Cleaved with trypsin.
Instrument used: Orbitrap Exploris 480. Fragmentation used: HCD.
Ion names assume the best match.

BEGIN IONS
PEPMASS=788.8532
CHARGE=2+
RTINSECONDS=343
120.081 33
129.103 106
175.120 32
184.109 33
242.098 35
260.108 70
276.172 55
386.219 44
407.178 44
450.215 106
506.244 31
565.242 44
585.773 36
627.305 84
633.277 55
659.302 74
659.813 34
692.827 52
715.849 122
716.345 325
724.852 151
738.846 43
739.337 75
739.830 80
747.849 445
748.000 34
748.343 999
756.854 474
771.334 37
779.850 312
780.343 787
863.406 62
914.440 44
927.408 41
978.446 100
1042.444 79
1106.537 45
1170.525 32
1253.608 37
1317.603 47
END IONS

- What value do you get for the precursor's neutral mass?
  In daltons, 1575.692, from (m/z − 1.00728) × 2.

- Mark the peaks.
  175.120 y1 | 450.215 y3 | 565.242 y4 | 927.408 y7 | 1042.444 y8 | 1170.525 y9 | 585.773 y9^2+ | 1317.603 y10 | 659.302 y10^2+ | 260.108 b2 | 407.178 b3 | 386.219 y3-CH4SO | 863.406 y7-CH4SO | 1106.537 y9-CH4SO | 1253.608 y10-CH4SO | 627.305 y10-CH4SO^2+ | 242.098 b2-H2O | 633.277 b5-NH3 | 756.854 p-CH4SO^2+ | 779.850 p-H2O^2+ | 780.343 p-NH3^2+ | 120.081 imm(F)

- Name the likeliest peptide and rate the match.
  1. QMFKDM[Oxidation]SKDM[Oxidation]QR | confident, 99%